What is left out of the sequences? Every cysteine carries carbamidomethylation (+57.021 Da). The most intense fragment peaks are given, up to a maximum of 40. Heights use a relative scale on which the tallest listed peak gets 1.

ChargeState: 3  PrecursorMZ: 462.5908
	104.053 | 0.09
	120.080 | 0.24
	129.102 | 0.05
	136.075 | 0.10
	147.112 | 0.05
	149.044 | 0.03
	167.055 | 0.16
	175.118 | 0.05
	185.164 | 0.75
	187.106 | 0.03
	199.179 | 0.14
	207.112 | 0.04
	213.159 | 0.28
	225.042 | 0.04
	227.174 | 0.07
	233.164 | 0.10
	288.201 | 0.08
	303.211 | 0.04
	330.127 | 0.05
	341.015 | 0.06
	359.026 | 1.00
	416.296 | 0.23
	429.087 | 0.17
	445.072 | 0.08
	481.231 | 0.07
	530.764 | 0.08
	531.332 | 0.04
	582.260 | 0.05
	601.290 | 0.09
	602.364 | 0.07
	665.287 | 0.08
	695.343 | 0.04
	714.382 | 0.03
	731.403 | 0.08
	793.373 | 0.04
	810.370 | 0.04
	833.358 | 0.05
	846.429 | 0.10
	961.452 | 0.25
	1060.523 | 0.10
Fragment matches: y1 (147.112) | y2 (303.211) | y3 (416.296) | y5 (602.364) | y6 (731.403) | y7 (846.429) | y8 (961.452) | y8++ (481.231) | y9 (1060.523) | y9++ (530.764) | b2 (213.159) | y1-H2O (129.102) | y6-NH3 (714.382) | a2 (185.164) | int(LI-CO) (199.179) | int(LI) (227.174) | int(VDD) (330.127)
Peptide: VLIVDDEADIRK [secure, 99%]
Mods: none
Chemical formula: C60H104N16O21
Monoisotopic mass: 1384.7562 Da
Precursor error: -4.1 ppm
Bond coverage: 9 of 11
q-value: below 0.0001
Source protein: Putative Response regulator, CheY-like (NITMOv2_4091, A0A0K2GHP0)
Protein positions: 19-30
Precursor neutral mass: 1384.751 Da

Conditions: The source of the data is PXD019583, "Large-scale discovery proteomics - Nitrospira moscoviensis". Material from Nitrospira moscoviensis was analysed. Sample conditions: run type: fraction series; strain: M-1; genome: NZ_CP011801.1; material: cells; medium: NOB mineral salts medium with nitrite; setting: membrane bioreactor, steady state; extract: soluble protein fraction, high pH reversed-phase fractionated; fraction: high pH fraction 8. Peptides were generated by digestion with trypsin. Run on Q Exactive.